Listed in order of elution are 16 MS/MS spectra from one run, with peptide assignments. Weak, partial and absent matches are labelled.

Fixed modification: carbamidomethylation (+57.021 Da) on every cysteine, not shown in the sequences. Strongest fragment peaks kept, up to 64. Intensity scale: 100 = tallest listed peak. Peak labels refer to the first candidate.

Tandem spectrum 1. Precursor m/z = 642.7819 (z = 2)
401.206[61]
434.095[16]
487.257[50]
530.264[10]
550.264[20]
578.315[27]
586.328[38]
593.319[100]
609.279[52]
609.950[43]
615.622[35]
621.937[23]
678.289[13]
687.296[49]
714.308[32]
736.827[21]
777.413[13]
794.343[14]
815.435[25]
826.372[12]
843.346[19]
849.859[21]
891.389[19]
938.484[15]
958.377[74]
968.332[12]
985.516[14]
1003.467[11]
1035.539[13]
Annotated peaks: 487.257: y4; 586.328: y5; 815.435: y7; 985.516: y9-H3PO4
Possible identities: {"SNST(ph)TQVSQPR": 0.45, "SNS(ph)TTQVSQPR": 0.20, "S(ph)NSTTQVSQPR": 0.10, "something unlisted": 0.25}
The peaks do not settle the modification site.
Observed mass: 1283.549 Da

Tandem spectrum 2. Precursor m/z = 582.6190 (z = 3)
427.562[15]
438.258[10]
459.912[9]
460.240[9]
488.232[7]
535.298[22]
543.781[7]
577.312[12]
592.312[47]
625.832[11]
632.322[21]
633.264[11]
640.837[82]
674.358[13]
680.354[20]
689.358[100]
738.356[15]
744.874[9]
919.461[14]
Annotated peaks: -
Possible identities: unassigned
Observed mass: 1744.835 Da

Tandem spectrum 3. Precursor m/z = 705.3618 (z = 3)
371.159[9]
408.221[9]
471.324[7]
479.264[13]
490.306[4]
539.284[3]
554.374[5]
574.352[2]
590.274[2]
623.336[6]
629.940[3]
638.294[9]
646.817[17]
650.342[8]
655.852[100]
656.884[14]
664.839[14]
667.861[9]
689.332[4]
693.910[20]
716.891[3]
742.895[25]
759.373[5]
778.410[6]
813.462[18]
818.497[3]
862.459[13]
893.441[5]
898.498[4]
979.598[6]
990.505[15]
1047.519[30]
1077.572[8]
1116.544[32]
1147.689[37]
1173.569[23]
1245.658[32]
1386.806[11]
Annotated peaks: -
Possible identities: no peptide assigned
Observed mass: 2113.064 Da

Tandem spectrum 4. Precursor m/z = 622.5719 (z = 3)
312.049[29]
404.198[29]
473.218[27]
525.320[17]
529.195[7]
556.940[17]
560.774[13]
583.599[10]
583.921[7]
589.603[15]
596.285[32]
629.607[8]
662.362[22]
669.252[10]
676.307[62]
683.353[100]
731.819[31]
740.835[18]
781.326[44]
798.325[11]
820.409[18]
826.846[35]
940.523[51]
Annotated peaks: -
Possible identities: none found
Observed mass: 1864.694 Da

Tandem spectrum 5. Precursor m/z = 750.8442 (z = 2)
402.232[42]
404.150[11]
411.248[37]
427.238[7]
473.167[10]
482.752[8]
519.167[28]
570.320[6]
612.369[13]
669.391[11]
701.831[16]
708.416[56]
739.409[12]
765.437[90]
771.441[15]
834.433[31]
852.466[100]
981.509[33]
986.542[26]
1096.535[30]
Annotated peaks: 852.466: y7; 981.509: y8; 1096.535: y9; 482.752: y8-NH3++
Possible identities: {"MESGDEAAIERHR": 0.60, "something unlisted": 0.40}
Observed mass: 1499.674 Da

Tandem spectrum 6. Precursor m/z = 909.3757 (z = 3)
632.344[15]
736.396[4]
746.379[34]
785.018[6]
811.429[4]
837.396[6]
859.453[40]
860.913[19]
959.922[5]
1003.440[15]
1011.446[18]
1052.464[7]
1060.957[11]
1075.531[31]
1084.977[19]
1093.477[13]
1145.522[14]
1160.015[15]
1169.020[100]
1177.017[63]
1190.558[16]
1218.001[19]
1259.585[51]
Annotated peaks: 1169.020: y22-H3PO4++; 1259.585: y12-H3PO4; 859.453: y8; 746.379: y7; 1075.531: y10; 1084.977: y20-H3PO4++; 1218.001: y22++; 1190.558: y11; 1003.440: y19-H3PO4++; 632.344: y6; 959.922: y18-H3PO4++
Possible identities: {"GSM(ox)PAYSGNNMDKS(ph)DSELNSEVAAR": 0.80, "GSM(ox)PAYS(ph)GNNMDKSDSELNSEVAAR": 0.10}
The peaks do not settle the modification site.
Taxon: Homo sapiens
Observed mass: 2725.105 Da

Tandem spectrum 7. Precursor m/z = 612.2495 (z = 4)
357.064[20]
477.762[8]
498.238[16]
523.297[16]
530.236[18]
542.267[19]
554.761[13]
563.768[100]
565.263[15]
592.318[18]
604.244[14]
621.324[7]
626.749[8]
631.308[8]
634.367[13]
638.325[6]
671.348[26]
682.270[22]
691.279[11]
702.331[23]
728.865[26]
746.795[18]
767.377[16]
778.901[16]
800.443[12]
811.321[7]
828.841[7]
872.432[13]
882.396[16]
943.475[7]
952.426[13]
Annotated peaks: -
Possible identities: unknown
Observed mass: 2444.969 Da

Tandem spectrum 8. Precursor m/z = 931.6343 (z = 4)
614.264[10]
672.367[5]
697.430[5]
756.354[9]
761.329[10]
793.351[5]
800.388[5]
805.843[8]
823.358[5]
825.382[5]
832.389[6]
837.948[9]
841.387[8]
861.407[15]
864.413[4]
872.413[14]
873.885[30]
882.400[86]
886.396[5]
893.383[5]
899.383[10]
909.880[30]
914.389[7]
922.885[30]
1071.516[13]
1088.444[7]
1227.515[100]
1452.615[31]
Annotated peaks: -
Possible identities: no confident match
Observed mass: 3722.508 Da

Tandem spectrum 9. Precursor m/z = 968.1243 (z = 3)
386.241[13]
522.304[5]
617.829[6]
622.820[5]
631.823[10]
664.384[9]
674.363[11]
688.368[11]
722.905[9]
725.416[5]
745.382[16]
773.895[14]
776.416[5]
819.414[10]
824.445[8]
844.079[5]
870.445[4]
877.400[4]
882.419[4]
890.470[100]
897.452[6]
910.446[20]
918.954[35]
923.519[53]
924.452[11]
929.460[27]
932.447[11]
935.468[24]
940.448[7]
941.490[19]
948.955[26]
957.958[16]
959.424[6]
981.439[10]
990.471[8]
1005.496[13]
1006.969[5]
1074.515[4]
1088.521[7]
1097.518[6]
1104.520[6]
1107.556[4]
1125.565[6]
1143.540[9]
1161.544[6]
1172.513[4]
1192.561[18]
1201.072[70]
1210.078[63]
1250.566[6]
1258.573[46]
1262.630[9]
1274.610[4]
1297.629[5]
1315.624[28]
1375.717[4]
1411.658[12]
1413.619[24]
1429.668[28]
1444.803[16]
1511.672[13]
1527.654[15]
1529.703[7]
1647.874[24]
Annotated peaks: 890.470: y8; 1210.078: y23-H3PO4++; 1429.668: y14-H3PO4; 1315.624: y13-H3PO4; 935.468: parent-H3PO4+++; 1413.619: y13; 941.490: b8; 957.958: b18-H3PO4++; 745.382: b13++; 1527.654: y14; 773.895: b14++; 386.241: b3; 1005.496: y9; 932.447: y18-H3PO4++; 924.452: b8-NH3; 688.368: b12++; 631.823: b11++; 981.439: y18++; 1262.630: b11; 664.384: y6; 940.448: b17-H2O++; 1161.544: y11-H3PO4; 1125.565: b10; 1250.566: y23-NH3++; 1006.969: b18++; 622.820: b11-H2O++; 522.304: y4; 725.416: b6; 1375.717: b12; 1172.513: y10; 1074.515: y10-H3PO4; 1107.556: b10-H2O
Possible identities: {"KEKPELSEPSHLNGPSS(ph)DPEAAFLSR": 0.85, "KEKPELSEPSHLNGPS(ph)SDPEAAFLSR": 0.15}
The peaks do not settle the modification site.
Elemental formula: C122H193N34O46P
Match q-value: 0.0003
Taxon: Homo sapiens
Observed mass: 2901.351 Da
Residues the ladder does not order: K1-K3, P4-L6, S7-E8, P9-S10, P15-S16, P19-E20, F23-R26

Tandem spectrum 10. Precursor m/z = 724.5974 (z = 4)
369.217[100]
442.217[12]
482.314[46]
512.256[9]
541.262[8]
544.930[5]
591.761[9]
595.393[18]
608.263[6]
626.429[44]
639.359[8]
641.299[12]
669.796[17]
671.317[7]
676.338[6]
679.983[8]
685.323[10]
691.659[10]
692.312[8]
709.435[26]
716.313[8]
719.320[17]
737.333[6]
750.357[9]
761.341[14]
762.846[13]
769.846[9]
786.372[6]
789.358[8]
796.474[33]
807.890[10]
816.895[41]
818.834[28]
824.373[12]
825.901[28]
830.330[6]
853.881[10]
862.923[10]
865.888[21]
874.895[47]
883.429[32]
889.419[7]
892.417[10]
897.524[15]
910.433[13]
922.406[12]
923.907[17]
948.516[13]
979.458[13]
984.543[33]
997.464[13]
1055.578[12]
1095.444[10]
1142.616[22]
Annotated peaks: 482.314: y4; 796.474: y7; 984.543: y9; 818.834: b16-H2O++; 709.435: y6; 1142.616: y11; 595.393: y5; 897.524: y8; 1055.578: y10; 716.313: internal-PPTS(ph)PR
Possible identities: {"TVSS(ph)PPTS(ph)PRPGSAATVSASTSNIIPPR": 0.25, "TVSS(ph)PPTSPRPGS(ph)AATVSASTSNIIPPR": 0.10, "T(ph)VSS(ph)PPTSPRPGSAATVSASTSNIIPPR": 0.05, "TVS(ph)S(ph)PPTSPRPGSAATVSASTSNIIPPR": 0.05, "something unlisted": 0.55}
The peaks do not settle the modification site.
Observed mass: 2894.360 Da

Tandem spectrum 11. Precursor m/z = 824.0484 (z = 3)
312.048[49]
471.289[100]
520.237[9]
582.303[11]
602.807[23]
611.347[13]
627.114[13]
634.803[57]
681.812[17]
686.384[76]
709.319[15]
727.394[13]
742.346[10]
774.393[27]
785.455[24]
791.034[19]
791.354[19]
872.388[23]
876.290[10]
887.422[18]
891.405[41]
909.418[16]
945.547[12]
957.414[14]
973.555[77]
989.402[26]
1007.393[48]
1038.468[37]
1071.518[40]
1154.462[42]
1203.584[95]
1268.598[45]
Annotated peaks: 471.289: y4; 1203.584: y11; 686.384: y6; 1007.393: b8; 1154.462: b9; 785.455: y7; 909.418: b8-H3PO4; 876.290: b7-H2O
Possible identities: {"KYSS(ph)CSTIFLDDSTVSQPNLK": 0.25, "KYS(ph)SCSTIFLDDSTVSQPNLK": 0.25, "KYSSCS(ph)TIFLDDSTVSQPNLK": 0.20, "KY(ph)SSCSTIFLDDSTVSQPNLK": 0.15, "something unlisted": 0.15}
The peaks do not settle the modification site.
Taxon: Homo sapiens
Observed mass: 2469.123 Da

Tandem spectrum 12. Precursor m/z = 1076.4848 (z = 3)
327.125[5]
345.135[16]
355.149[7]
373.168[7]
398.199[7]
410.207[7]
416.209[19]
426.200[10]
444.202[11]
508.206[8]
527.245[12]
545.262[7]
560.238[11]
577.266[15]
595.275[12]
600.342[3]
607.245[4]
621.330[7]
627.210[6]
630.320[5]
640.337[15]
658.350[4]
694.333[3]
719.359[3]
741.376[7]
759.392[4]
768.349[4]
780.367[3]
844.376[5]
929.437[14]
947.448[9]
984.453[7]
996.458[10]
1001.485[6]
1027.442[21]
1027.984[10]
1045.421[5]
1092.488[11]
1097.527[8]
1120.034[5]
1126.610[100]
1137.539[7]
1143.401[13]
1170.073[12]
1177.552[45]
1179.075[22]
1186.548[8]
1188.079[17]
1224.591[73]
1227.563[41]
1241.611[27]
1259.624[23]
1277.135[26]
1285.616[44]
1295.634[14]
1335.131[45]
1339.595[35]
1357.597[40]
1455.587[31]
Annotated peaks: 1357.597: y12-H3PO4; 1455.587: y12; 345.135: b4; 640.337: b7-H2O; 1143.401: y9; 595.275: y5-H3PO4; 527.245: b6-H2O; 444.202: b5; 426.200: b5-H2O; 741.376: b8-H2O; 545.262: b6; 1045.421: y9-H3PO4; 327.125: b4-H2O; 658.350: b7; 759.392: b8; 694.333: y6-H3PO4
Possible identities: {"ATDGVTLTGINQTGDQSLPSKPS(ph)SVS(ph)SYEK": 0.20, "ATDGVTLTGINQTGDQSLPSKPSS(ph)VS(ph)SYEK": 0.20, "ATDGVTLTGINQTGDQSLPSKPS(ph)SVSS(ph)YEK": 0.15, "ATDGVTLTGINQTGDQSLPSKPSS(ph)VSS(ph)YEK": 0.15, "something unlisted": 0.30}
The peaks do not settle the modification site.
Observed mass: 3226.433 Da

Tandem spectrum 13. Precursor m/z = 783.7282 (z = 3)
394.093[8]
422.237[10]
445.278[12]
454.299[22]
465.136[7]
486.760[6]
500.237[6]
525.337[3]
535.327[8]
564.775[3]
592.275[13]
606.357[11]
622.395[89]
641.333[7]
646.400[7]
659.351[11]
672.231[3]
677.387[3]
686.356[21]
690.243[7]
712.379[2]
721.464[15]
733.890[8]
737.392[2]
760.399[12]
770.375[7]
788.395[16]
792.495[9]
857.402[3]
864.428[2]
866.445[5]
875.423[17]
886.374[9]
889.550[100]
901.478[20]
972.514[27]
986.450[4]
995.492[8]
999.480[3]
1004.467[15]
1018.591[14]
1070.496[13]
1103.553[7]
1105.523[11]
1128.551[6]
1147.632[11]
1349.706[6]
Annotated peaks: -
Possible identities: unassigned
Observed mass: 2348.163 Da

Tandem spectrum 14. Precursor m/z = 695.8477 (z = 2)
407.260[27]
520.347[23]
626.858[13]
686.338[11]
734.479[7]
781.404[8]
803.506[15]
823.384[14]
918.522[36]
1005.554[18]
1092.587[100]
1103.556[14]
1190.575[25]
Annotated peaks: 1092.587: y10-H3PO4; 918.522: y8-H3PO4; 407.260: y3; 1190.575: y10; 520.347: y4; 1005.554: y9-H3PO4; 803.506: y7-H3PO4; 1103.556: y9; 734.479: y6
Possible identities: {"SLSSDS(ph)TLLLFK": 0.90}
Elemental formula: C59H100N13O23P
Taxon: Homo sapiens
Observed mass: 1389.681 Da
Residues the ladder does not order: S1-L2, S4-S6, T7-L8, L10-K12

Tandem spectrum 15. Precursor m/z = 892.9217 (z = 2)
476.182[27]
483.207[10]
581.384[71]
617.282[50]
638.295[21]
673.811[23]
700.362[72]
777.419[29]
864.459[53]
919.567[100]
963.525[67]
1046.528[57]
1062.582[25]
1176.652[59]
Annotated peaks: 919.567: y8; 581.384: y5; 1176.652: y10; 1062.582: y9-NH3
Possible identities: {"QTS(ph)PDPCPQLPLVPR": 0.50, "QT(ph)SPDPCPQLPLVPR": 0.10, "something unlisted": 0.40}
The peaks do not settle the modification site.
Observed mass: 1783.829 Da

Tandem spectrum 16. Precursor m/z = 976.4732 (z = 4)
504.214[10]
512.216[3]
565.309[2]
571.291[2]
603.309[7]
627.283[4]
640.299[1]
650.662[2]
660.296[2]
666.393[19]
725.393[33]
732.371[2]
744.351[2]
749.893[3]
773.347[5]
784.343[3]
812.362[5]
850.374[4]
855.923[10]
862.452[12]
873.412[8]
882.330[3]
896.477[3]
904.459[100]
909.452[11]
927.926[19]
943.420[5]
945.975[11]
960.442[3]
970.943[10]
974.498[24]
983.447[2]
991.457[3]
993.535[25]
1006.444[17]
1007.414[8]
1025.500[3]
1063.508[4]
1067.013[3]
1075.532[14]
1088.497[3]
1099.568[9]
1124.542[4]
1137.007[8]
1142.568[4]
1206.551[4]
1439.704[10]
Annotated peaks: 904.459: y17++; 725.393: y7; 1075.532: y21-H3PO4++; 862.452: y8; 945.975: y18-H3PO4++; 1099.568: b10; 603.309: y17+++; 749.893: y14++; 660.296: internal-PNGDYL
Possible identities: {"LLPNGDYLNVSPSDAVTTGT(ph)PPDFFSAALHPGGEPLR": 0.80, "something unlisted": 0.20}
Observed mass: 3901.864 Da

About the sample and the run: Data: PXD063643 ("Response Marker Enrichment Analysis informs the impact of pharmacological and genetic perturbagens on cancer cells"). Sample organism: Homo sapiens. For digestion, trypsin was used. Analysis was carried out on Q Exactive.